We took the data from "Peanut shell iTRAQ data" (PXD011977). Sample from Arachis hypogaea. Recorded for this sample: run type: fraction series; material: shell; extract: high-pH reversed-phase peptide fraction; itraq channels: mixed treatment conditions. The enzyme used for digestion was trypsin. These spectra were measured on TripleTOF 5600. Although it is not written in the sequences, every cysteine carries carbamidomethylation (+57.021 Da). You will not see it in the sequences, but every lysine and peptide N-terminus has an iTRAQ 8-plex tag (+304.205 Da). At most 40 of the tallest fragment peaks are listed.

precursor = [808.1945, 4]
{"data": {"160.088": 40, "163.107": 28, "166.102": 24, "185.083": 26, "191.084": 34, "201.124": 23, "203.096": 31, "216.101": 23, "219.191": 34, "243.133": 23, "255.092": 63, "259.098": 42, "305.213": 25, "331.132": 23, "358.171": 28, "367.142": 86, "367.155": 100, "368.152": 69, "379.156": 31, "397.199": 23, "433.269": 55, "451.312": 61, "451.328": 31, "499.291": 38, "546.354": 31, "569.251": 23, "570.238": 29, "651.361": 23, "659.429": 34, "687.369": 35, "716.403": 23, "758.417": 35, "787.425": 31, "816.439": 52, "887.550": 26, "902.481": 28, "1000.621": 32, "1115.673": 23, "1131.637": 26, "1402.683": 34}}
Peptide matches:
* QILLDIDSQIIGTLSGDELNAEIAEVR, probability 0.90
Elemental formula: C133[13C]7H237N36[15N]O49; Monoisotopic mass: 3228.7396 Da; Bond coverage: 9 of 26; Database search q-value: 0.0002; Neutral mass: 3228.749 Da
Assignments:
  305.21 cleaved tag
  433.27 b1
  546.35 b2
  659.43 b3
  716.40 y6
  787.43 y7
  887.55 b5
  1000.62 b6
  1115.67 b7
  1402.68 y13